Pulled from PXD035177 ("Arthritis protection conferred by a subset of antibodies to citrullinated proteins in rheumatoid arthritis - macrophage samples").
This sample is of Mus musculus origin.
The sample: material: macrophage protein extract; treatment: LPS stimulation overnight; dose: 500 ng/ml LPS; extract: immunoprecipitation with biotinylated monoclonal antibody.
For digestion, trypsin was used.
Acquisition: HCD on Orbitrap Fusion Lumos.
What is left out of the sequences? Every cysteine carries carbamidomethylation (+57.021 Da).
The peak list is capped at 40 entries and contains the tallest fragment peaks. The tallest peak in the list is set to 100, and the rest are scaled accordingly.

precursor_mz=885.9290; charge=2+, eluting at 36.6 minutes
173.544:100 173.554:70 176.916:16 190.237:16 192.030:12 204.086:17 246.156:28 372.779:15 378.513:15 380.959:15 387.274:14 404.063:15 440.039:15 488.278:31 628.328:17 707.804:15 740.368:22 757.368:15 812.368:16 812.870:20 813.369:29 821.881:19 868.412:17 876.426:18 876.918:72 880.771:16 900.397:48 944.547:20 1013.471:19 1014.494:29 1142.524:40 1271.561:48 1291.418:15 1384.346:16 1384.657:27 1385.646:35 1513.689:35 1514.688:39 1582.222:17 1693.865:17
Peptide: KQELEEICHDLEAR as its M+1 isotope [90%]
Molecular formula: C73H120N22O27S
Bonds covered: 9 of 13
Observed mass: 1769.843 Da (M+1 peak)
Residues whose order the peaks leave open: K1-Q2, H9-D10, L11-E12, A13-R14
Peak assignments: 876.918 (parent-NH3 2+), 1271.561 (y10), 900.397 (y7), 1142.524 (y9), 1514.688 (y12 isotope), 1513.689 (y12), 488.278 (y4), 813.369 (y13-NH3 2+ isotope), 246.156 (y2), 1384.657 (y11), 740.368 (y6), 812.870 (y13-NH3 2+), 1013.471 (y8), 876.426 (parent-H2O 2+), 628.328 (b5), 812.368 (y13-H2O 2+), 757.368 (b6)